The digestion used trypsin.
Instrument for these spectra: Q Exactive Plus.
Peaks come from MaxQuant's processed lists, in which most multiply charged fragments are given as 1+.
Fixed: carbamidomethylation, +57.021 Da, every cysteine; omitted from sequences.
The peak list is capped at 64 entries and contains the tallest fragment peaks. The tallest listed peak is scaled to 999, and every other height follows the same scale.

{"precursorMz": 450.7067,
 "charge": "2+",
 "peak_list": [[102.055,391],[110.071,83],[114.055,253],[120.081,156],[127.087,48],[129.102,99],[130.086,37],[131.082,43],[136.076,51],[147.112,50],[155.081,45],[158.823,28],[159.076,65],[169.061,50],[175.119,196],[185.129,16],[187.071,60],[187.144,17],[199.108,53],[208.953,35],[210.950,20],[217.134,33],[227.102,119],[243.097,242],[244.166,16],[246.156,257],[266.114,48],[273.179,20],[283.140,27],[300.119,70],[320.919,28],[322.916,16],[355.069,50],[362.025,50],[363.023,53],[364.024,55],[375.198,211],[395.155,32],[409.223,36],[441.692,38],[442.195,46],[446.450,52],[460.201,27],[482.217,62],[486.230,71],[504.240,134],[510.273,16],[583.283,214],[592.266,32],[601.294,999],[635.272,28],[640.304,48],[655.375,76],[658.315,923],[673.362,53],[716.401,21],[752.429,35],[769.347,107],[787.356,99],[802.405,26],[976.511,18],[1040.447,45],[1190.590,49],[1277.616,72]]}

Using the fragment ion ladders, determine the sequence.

Precursor m/z = 450.7067, charge = 2+, neutral mass = 899.399 Da.

Starting from water plus a proton (19.018), the y series reads from the C-terminus:
y1 175.119: +156.101 = R
y2 246.156: +71.037 = A
y3 375.198: +129.042 = E
y4 504.240: +129.042 = E
y5 601.294: +97.054 = P
y6 658.315: +57.021 = G
y7 787.356: +129.041 = E
Remaining mass between the last y ion and MH+: 113.05 = A with the terminal +42.01

The b ions, taken from the N-terminus, build up from a proton (1.007):
b1 114.055: +113.048 = A with the terminal +42.01
b2 243.097: +129.042 = E
b3 300.119: +57.022 = G

The peptide that matches is (ac)-AEGPEEAR, with a calculated mass of 899.398 Da.

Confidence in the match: very strong
Assigned peaks:
- 175.119: y1
- 246.156: y2
- 375.198: y3
- 504.240: y4
- 601.294: y5
- 658.315: y6
- 787.356: y7
- 114.055: b1
- 243.097: b2
- 300.119: b3
- 486.230: y4-H2O
- 583.283: y5-H2O
- 640.304: y6-H2O
- 769.347: y7-H2O
- 442.195: prec-NH3²⁺
- 127.087: int(GP-CO)
- 155.081: int(GP)
- 159.076: int(EG-CO)
- 169.061: int(EG-H2O)
- 187.071: int(EG)
- 199.108: int(PE-CO)
- 227.102: int(PE)
- 102.055: Imm-E